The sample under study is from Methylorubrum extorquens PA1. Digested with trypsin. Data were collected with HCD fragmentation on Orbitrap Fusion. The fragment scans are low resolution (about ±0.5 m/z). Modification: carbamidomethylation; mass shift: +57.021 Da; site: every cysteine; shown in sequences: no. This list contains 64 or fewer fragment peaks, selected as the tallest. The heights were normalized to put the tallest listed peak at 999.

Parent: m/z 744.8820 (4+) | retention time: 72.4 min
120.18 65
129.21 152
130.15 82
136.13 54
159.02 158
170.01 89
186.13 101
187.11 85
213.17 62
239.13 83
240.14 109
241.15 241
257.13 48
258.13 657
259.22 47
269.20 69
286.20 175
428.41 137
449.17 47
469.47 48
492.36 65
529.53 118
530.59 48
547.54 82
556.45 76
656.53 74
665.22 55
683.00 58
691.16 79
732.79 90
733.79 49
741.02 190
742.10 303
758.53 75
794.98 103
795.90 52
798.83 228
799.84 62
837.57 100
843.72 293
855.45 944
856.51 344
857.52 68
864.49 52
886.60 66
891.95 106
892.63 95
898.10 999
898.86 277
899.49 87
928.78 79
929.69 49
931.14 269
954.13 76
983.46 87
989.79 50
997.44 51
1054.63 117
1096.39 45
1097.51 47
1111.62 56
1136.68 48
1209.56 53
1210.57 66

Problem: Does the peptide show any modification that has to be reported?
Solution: Nope.

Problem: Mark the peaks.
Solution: {"529.53": "y_5", "758.53": "y_8 +GGD", "855.45": "y_9 +P", "428.41": "y_9++", "983.46": "y_10 +K", "492.36": "y_10++", "1111.62": "y_11 +Q", "556.45": "y_11++", "1210.57": "y_12 +V", "656.53": "y_13++ +T", "742.10": "y_15++ +GN", "798.83": "y_16++ +L", "928.78": "y_18++ +FI", "665.22": "y_19+++ +H", "1054.63": "y_20++ +D", "843.72": "y_23+++ +EQY", "898.10": "y_24+++ +Y", "931.14": "y_25+++ +V", "286.20": "b_2 +WV", "449.17": "b_3 +Y", "257.13": "y_2-NH3", "258.13": "a_2", "837.57": "y_9-H2O or y_23-H2O+++", "120.18": "immonium F", "136.13": "immonium Y", "159.02": "immonium W", "530.59": "y_5 isotope", "856.51": "y_9 isotope"}

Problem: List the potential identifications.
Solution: {"WVYEQYDHFILGNTVQKPGGDAAIVR": "99%"}

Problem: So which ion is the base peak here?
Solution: At m/z 898.10: y_24+++, corresponding to the last 24 residues (YEQYDHFILGNTVQKPGGDAAIVR), charge 3+.

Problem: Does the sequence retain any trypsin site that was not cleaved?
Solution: No.

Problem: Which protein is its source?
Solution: Phosphoribosylformylglycinamidine synthase subunit PurL (purL, A0AAX3WEU2), residues 418 to 443.

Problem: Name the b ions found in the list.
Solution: b2 and b3.